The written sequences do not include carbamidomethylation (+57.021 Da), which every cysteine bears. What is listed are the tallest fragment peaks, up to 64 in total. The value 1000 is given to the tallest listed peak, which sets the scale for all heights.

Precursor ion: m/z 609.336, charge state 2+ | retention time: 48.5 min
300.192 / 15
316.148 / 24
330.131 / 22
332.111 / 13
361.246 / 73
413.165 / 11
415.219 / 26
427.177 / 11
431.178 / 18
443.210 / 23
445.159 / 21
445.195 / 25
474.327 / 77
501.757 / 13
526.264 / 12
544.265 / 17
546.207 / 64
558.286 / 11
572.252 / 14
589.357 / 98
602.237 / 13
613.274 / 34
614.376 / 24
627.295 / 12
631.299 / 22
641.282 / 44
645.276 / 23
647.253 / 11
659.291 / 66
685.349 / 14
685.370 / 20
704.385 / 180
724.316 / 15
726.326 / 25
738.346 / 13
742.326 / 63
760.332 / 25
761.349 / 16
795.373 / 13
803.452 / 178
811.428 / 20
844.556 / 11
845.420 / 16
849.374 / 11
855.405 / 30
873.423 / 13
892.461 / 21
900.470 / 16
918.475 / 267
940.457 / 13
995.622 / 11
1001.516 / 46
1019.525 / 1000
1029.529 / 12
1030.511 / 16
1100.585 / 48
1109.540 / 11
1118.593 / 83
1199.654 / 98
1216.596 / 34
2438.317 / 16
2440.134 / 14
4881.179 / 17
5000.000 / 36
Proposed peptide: VVTDVDDITLK [almost certain, 99%]
Calculated monoisotopic mass: 1216.6551 Da; Explained intensity: 70%; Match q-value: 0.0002; Observed mass: 1216.657 Da
Interpreted peaks: 361.25 y3; 474.33 y4; 589.36 y5; 704.39 y6; 803.45 y7; 918.48 y8; 1019.53 y9; 1118.59 y10; 300.19 b3; 415.22 b4; 900.47 y8-H2O; 1001.52 y9-H2O; 501.76 y9-NH3++; 1100.59 y10-H2O; 726.33 b7-H2O; 940.46 b9-H2O; 316.15 int(VTD); 330.13 int(DVD); 431.18 int(TDVD); 445.16 int(DVDD); 445.20 int(DDIT)

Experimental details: The material is from Adineta vaga. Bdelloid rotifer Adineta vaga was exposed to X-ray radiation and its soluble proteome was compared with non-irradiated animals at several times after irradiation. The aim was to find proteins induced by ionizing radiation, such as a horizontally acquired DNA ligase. Recorded for this sample: material: whole animal soluble protein extract. Proteolytic enzyme: trypsin. The experiment used timsTOF Pro as its mass spectrometer.